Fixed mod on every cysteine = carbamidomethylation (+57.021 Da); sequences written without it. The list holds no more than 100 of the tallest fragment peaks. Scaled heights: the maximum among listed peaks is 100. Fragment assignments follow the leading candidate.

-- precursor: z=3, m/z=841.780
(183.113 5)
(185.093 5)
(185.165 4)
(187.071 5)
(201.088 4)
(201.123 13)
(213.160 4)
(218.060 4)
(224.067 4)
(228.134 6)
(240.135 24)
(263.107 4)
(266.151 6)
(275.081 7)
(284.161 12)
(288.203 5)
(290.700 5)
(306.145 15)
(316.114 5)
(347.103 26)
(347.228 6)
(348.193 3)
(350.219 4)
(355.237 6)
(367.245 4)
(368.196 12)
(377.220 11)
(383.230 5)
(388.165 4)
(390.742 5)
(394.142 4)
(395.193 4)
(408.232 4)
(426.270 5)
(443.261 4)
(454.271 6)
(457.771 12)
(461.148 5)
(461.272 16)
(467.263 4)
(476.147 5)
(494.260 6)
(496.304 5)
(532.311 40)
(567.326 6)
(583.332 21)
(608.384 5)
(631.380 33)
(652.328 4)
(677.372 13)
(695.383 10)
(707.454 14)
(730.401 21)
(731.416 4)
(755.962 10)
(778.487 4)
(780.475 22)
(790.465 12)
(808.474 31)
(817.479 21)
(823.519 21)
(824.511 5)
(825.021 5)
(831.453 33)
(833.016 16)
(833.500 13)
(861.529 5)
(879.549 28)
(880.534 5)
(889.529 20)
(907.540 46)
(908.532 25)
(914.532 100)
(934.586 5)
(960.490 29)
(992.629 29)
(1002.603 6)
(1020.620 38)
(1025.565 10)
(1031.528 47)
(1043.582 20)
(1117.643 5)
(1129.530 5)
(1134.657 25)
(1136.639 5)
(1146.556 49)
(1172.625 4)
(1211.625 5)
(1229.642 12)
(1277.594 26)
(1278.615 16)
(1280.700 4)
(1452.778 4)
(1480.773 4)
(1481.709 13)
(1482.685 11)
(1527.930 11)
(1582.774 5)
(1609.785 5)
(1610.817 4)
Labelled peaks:
y3: 347.23
y4: 461.27
y5: 532.31
y6: 631.38
y8: 817.48
y9: 914.53
y9 2+: 457.77
y10: 1043.58
y11: 1172.63
y12: 1229.64
b2: 201.09
b5: 567.33
b5 2+: 284.16
b6: 695.38
b6 2+: 348.19
b7: 808.47
b8: 907.54
b8 2+: 454.27
b9: 1020.62
b10: 1134.66
b13: 1480.77
b14: 1609.79
y4-H2O: 443.26
y10-H2O: 1025.57
y12-H2O: 1211.63
b6-H2O: 677.37
b7-H2O: 790.47
b8-H2O: 889.53
b9-H2O: 1002.60
b10-NH3: 1117.64
a7: 780.48
a9: 992.63
int. TV-H2O: 183.11
int. PS: 185.09
int. IV-CO: 185.17
int. GE: 187.07
int. TV: 201.12
int. IV: 213.16
int. CG: 218.06
int. LN: 228.13
int. NC: 275.08
int. GEE: 316.11
int. CGE: 347.10
int. PLR: 367.25
int. PSVV: 383.23
int. LNC: 388.17
int. NCGE: 461.15
int. CGEE: 476.15
int. PLRQIV: 707.45
Best match: EAPLRQIVLNCGEEPSVVANTVK
Estimated probability: 99%
Other candidates: nothing close
Bond coverage: 16 of 22 | Observed mass: 2522.318 Da | Peptide ends: one end was not made by the enzyme | Stretches of unproven order: E1-A2, P3-R5, S16-V17, T21-K23

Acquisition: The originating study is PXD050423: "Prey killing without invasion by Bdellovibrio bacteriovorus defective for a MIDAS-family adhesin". Sample conditions: organism: Escherichia coli prey with Bdellovibrio bacteriovorus predator; strain: B. bacteriovorus HD100 Δbd0875 on E. coli S17-1; material: empty bdelloplasts enriched by Percoll gradient; genotype: predator deletion of bd0875 (MIDAS adhesin). Digestion was done with trypsin. The peptide ions were fragmented by HCD; the mass spectrometer was Q Exactive.